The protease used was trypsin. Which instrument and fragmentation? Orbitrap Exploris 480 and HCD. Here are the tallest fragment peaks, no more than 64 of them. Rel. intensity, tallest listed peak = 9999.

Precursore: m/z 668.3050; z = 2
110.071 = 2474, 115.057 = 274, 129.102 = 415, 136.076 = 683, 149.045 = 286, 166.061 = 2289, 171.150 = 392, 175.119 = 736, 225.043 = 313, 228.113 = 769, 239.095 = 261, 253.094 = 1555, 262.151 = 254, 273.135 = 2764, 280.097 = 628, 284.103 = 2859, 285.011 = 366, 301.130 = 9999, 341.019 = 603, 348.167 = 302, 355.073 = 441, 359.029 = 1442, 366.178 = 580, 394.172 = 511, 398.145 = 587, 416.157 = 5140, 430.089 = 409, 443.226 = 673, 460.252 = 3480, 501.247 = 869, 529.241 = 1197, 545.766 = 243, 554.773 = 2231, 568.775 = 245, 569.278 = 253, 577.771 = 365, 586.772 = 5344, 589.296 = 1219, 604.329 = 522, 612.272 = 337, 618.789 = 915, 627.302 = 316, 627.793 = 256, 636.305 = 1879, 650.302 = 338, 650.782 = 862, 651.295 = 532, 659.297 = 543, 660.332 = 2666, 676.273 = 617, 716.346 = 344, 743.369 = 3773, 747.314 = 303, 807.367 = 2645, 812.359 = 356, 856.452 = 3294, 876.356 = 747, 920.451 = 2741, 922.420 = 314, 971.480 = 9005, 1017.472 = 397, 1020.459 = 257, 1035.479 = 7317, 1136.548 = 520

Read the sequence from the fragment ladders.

The precursor m/z of 668.3050 at charge 2+ translates to a neutral mass of 1334.595 Da.

y series, read from the C-terminus, beginning at water plus a proton (19.018):
y1 175.119: +156.101 = R
y2 262.151: +87.032 = S
y4 460.252: +198.101 = a gap that fits P + T (order open)
y5 589.296: +129.044 = E
y6 660.332: +71.036 = A
y7 807.367: +147.035 = M(+15.99)
y8 920.451: +113.084 = L/I
y9 1035.479: +115.028 = D
Gap from the last y ion to MH+: 300.12 = a gap that fits H + Y, or N + W (order open)

Series: b; read from: N-terminus; start: a proton (1.007):
b2 301.130: +300.123 = a gap that fits H + Y, or N + W (order open)
b3 416.157: +115.027 = D
b4 529.241: +113.084 = L/I
b5 676.273: +147.032 = M(+15.99)
b6 747.314: +71.041 = A
b7 876.356: +129.042 = E

These singly charged ions give only part of the sequence: [300.123 Da]DLM[Oxidation]AE[198.101 Da]SR. Mass does not tell L from I, so L stands for either.

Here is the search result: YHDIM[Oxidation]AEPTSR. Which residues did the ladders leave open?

300.123 Da is YH, whose residues add up to 300.122.
198.101 Da is PT, whose residues add up to 198.100.
Whole peptide: calculated 1334.593 Da, measured 1334.595.

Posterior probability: 99%
Assignments: immonium H (110.07) | immonium Y (136.08) | y1 (175.12) | int. HD (253.09) | y2 (262.15) | a2 (273.14) | b2 (301.13) | int. HDI (366.18) | b3-H2O (398.15) | b3 (416.16) | y4-NH3 (443.23) | y4 (460.25) | a4 (501.25) | b4 (529.24) | y10-CH4SO^2 (554.77) | y10-H2O^2 (577.77) | y10^2 (586.77) | y5 (589.30) | parent-CH4SO^2 (636.31) | parent-H2O^2 (659.30) | y6 (660.33) | b5 (676.27) | y7-CH4SO (743.37) | b6 (747.31) | y7 (807.37) | b7-CH4SO (812.36) | y8-CH4SO (856.45) | b7 (876.36) | y8 (920.45) | y9-CH4SO (971.48) | y9-H2O (1017.47) | y9 (1035.48)